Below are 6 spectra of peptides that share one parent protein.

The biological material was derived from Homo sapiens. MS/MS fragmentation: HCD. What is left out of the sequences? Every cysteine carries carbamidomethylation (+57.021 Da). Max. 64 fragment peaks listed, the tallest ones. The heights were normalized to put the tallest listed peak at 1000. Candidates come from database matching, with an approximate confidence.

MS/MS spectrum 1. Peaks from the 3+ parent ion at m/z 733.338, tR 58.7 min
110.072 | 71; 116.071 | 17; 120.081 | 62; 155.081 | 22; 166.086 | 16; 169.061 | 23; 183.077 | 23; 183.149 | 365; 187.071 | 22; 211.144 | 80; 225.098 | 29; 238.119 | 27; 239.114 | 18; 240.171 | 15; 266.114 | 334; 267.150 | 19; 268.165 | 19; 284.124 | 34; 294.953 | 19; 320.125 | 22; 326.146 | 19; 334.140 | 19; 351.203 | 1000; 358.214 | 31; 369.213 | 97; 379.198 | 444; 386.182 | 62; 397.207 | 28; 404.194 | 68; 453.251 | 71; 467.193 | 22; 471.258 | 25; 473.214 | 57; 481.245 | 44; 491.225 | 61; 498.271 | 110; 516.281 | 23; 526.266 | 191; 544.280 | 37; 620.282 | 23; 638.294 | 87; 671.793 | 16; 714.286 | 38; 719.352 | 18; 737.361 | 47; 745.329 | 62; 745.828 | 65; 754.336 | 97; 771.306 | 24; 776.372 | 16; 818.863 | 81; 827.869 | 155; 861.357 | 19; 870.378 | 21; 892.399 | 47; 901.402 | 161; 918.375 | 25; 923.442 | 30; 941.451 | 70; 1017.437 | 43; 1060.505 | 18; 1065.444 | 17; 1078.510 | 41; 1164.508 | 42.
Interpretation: EGPIFFGDEQHGFVFSHTF 99%
What each peak is:
m/z 166.086: y1
m/z 404.194: y3
m/z 491.225: y4
m/z 638.294: y5
m/z 737.361: y6
m/z 941.451: y8
m/z 1078.510: y9
m/z 754.336: y13^2
m/z 827.869: y14^2
m/z 901.402: y15^2
m/z 187.071: b2
m/z 284.124: b3
m/z 397.207: b4
m/z 544.280: b5
m/z 386.182: y3-18
m/z 473.214: y4-18
m/z 620.282: y5-18
m/z 719.352: y6-18
m/z 923.442: y8-18
m/z 1060.505: y9-18
m/z 745.329: y13-18^2
m/z 745.828: y13-17^2
m/z 818.863: y14-18^2
m/z 892.399: y15-18^2
m/z 169.061: b2-18
m/z 266.114: b3-18
m/z 379.198: b4-18
m/z 526.266: b5-18
m/z 369.213: a4
m/z 516.281: a5
m/z 155.081: internal-GP
m/z 183.149: internal-PI-28
m/z 211.144: internal-PI
m/z 225.098: internal-SH
m/z 239.114: internal-HT
m/z 268.165: internal-GPI
m/z 320.125: internal-FGD
m/z 326.146: internal-SHT
m/z 358.214: internal-PIF
m/z 467.193: internal-FFGD
m/z 481.245: internal-FVFS
m/z 110.072: imm H
m/z 120.081: imm F

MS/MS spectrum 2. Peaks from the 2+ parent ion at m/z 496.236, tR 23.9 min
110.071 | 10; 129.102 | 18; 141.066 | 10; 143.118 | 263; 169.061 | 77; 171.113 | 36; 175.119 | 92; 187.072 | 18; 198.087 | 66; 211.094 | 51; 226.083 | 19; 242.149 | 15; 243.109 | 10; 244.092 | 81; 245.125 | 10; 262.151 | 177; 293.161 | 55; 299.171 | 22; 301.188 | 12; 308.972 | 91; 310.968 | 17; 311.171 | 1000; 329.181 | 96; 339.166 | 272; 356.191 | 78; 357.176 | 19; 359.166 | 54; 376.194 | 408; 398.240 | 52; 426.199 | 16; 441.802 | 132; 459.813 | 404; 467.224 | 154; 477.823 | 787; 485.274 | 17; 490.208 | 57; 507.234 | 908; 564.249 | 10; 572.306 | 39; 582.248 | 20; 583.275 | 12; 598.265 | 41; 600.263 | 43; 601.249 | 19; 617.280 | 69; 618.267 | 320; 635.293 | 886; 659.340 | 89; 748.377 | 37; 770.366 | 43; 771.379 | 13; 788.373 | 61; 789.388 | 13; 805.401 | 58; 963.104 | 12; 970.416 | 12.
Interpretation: EGGIQMNSR 99%
What each peak is:
m/z 175.119: y1
m/z 262.151: y2
m/z 376.194: y3
m/z 507.234: y4
m/z 635.293: y5
m/z 748.377: y6
m/z 805.401: y7
m/z 187.072: b2
m/z 244.092: b3
m/z 357.176: b4
m/z 245.125: y2-17
m/z 359.166: y3-17
m/z 490.208: y4-17
m/z 617.280: y5-18
m/z 618.267: y5-17
m/z 788.373: y7-17
m/z 169.061: b2-18
m/z 226.083: b3-18
m/z 339.166: b4-18
m/z 467.224: b5-18
m/z 598.265: b6-18
m/z 329.181: a4
m/z 143.118: internal-GI-28
m/z 171.113: internal-GI
m/z 242.149: internal-IQ
m/z 299.171: internal-GIQ
m/z 356.191: internal-GGIQ
Likely interfering peptide: SPAEGASVESSSPGPK (3+), giving y3 301.188, y4 398.240, y5 485.274, y6 572.306, b7 600.263, y7 659.340

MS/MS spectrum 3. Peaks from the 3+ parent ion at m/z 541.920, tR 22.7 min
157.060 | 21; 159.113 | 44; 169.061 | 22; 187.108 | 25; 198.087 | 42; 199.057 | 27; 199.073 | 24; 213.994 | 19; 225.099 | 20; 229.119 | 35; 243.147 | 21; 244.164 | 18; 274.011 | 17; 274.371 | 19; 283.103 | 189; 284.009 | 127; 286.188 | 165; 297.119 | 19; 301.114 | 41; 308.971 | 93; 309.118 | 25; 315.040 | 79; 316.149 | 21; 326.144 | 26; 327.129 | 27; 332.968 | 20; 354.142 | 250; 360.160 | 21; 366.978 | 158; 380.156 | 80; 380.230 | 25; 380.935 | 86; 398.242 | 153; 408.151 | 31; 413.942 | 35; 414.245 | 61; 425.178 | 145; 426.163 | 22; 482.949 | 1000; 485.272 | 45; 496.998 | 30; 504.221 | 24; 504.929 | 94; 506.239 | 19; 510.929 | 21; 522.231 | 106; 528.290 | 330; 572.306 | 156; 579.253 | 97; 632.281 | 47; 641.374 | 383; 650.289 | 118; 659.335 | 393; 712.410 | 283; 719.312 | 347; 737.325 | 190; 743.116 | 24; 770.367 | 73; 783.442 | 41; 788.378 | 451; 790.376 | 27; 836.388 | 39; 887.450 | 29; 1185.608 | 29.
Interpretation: HSPAEGASVESSSPGPK 90%
What each peak is:
m/z 244.164: y2
m/z 398.242: y4
m/z 485.272: y5
m/z 572.306: y6
m/z 659.335: y7
m/z 788.378: y8
m/z 887.450: y9
m/z 225.099: b2
m/z 522.231: b5
m/z 579.253: b6
m/z 650.289: b7
m/z 737.325: b8
m/z 836.388: b9
m/z 380.230: y4-18
m/z 770.367: y8-18
m/z 504.221: b5-18
m/z 632.281: b7-18
m/z 719.312: b8-18
m/z 360.160: b8-18^2
m/z 316.149: internal-SVE

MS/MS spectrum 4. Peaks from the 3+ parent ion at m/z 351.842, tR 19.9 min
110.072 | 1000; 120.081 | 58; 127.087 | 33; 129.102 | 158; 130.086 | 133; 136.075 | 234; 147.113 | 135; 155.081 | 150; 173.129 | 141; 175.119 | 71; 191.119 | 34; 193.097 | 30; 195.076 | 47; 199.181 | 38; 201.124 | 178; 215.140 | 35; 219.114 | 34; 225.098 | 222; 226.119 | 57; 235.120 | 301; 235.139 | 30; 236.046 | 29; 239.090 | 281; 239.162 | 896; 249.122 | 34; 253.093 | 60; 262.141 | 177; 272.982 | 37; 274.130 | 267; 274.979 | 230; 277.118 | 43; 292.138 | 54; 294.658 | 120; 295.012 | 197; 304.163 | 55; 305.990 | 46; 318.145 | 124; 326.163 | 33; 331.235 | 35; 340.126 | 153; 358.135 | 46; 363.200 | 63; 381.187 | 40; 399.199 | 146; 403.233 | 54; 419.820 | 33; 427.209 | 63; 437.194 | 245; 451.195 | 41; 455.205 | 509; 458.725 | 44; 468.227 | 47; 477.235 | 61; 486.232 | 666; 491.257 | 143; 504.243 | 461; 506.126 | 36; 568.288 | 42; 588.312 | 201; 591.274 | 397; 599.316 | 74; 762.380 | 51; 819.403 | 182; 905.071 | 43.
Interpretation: HPGYISHDK 99%
What each peak is:
m/z 147.113: y1
m/z 262.141: y2
m/z 399.199: y3
m/z 486.232: y4
m/z 599.316: y5
m/z 762.380: y6
m/z 819.403: y7
m/z 235.120: b2
m/z 292.138: b3
m/z 455.205: b4
m/z 568.288: b5
m/z 129.102: y1-18
m/z 130.086: y1-17
m/z 381.187: y3-18
m/z 274.130: b3-18
m/z 437.194: b4-18
m/z 427.209: a4
m/z 127.087: internal-PG-28
m/z 155.081: internal-PG
m/z 173.129: internal-IS-28
m/z 201.124: internal-IS
m/z 225.098: internal-SH
m/z 253.093: internal-HD
m/z 318.145: internal-PGY
m/z 340.126: internal-SHD
m/z 110.072: imm H
m/z 136.075: imm Y

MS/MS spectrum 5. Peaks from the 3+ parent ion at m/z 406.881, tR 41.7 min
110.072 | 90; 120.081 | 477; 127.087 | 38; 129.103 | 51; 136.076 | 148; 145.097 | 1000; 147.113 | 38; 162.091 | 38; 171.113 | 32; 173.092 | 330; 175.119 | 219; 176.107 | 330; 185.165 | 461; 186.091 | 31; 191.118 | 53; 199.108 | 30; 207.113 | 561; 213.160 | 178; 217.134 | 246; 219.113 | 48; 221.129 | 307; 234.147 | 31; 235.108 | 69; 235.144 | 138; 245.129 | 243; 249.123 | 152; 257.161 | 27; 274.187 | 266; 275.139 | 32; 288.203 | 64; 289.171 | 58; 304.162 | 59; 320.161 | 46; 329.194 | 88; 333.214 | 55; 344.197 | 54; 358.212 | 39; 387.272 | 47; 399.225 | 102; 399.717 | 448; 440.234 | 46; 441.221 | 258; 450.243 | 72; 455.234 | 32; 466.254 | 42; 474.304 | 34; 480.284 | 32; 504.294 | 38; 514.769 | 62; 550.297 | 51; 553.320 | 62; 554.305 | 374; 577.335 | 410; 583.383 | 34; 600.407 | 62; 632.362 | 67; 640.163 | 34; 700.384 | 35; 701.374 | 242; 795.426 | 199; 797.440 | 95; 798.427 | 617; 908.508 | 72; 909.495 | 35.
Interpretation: TAFTPFLHQ[+0.9840]R 99%
What each peak is:
m/z 175.119: y1
m/z 304.162: y2
m/z 441.221: y3
m/z 554.305: y4
m/z 701.374: y5
m/z 798.427: y6
m/z 399.717: y6^2
m/z 450.243: y7^2
m/z 173.092: b2
m/z 320.161: b3
m/z 514.769: y8-18^2
m/z 145.097: a2
m/z 171.113: internal-TP-28
m/z 191.118: internal-AF-28
m/z 199.108: internal-TP
m/z 217.134: internal-PF-28
m/z 219.113: internal-AF
m/z 221.129: internal-FT-28
m/z 245.129: internal-PF
m/z 249.123: internal-FT
m/z 358.212: internal-PFL
m/z 110.072: imm H
m/z 120.081: imm F

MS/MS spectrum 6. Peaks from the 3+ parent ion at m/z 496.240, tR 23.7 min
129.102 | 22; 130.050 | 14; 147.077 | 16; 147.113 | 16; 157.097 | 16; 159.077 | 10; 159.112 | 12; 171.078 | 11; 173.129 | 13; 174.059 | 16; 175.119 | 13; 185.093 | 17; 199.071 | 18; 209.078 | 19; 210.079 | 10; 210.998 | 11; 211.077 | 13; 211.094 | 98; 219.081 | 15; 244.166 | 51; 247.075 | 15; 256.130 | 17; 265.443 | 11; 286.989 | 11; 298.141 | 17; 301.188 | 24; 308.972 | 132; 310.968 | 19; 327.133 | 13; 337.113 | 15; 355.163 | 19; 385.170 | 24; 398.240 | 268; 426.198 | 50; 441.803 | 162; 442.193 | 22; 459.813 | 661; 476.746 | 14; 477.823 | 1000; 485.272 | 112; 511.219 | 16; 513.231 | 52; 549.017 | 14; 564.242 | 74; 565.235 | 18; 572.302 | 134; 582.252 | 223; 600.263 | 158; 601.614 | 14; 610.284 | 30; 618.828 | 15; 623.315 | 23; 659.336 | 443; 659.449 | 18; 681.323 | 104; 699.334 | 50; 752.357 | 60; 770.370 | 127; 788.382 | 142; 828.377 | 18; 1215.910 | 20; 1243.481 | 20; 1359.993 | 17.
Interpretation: SPAEGASVESSSPGPK 99%
What each peak is:
m/z 147.113: y1
m/z 244.166: y2
m/z 301.188: y3
m/z 398.240: y4
m/z 485.272: y5
m/z 572.302: y6
m/z 659.336: y7
m/z 788.382: y8
m/z 185.093: b2
m/z 256.130: b3
m/z 385.170: b4
m/z 442.193: b5
m/z 513.231: b6
m/z 600.263: b7
m/z 699.334: b8
m/z 828.377: b9
m/z 129.102: y1-18
m/z 770.370: y8-18
m/z 582.252: b7-18
m/z 681.323: b8-18
m/z 157.097: a2
m/z 159.077: internal-AS
m/z 298.141: internal-PAE
m/z 355.163: internal-PAEG
m/z 426.198: internal-PAEGA

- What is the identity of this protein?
  Folliculin (FLCN, Q8NFG4).

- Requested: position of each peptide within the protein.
  EGGIQMNSR (49-57), HSPAEGASVESSSPGPK (61-77), SPAEGASVESSSPGPK (62-77), HPGYISHDK (92-100), EGPIFFGDEQHGFVFSHTF (138-156), TAFTPFLHQR (224-233).

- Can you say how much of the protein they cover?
  Coverage by residue: 64 of 579 (11%).